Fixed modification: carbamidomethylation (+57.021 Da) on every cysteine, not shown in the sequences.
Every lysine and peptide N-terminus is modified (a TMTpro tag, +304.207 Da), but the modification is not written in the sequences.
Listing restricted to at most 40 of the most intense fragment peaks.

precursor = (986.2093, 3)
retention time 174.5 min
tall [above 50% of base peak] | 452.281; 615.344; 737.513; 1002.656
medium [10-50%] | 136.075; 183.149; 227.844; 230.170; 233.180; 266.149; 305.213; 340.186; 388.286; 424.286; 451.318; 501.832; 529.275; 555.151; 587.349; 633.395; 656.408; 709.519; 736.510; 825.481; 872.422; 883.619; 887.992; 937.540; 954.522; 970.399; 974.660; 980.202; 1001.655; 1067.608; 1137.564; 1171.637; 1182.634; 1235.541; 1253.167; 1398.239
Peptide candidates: {"FYPLEIDYGQDEEAVKK": 0.99}
Formula: C118[13C]21H213N23[15N]6O40; Error: +0.3 ppm; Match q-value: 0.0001; Source protein: Poly [ADP-ribose] polymerase 1 (PARP1, P09874); Location: 638-654; Protein's organism: Homo sapiens; Observed mass: 2955.606 Da; Order not fixed by the main ion series: P3-L4, Y8-D11, E12-V15
Peak labels:
- imm. Y, 136.075
- cleaved tag, 305.213
- internal PLE, 340.186
- a1, 424.286
- y1, 451.318
- b1, 452.281
- a2, 587.349
- b2, 615.344
- y6(2+), 656.408
- b4, 825.481
- y2, 883.619
- y10(2+), 887.992
- b5, 954.522
- prec-H2O(3+), 980.202
- b6, 1067.608
- y15(2+), 1171.637
- b7, 1182.634
- y16(2+), 1253.167

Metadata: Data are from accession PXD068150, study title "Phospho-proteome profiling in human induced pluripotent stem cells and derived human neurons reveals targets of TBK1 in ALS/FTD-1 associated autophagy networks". Sample origin: Homo sapiens. Cell pellets lysed in guanidine HCl, reduced, alkylated, LysC/trypsin digested, TMTpro 18-plex labelled and pooled; TiO2 phosphopeptide enrichment with flow-through kept; high-pH reversed-phase fractionation; Orbitrap LC-MS/MS with HCD MS2. Experimental condition: method: TMTpro 18-plex, Orbitrap HCD MS2. The digesting enzyme was trypsin. The spectra were recorded with HCD fragmentation.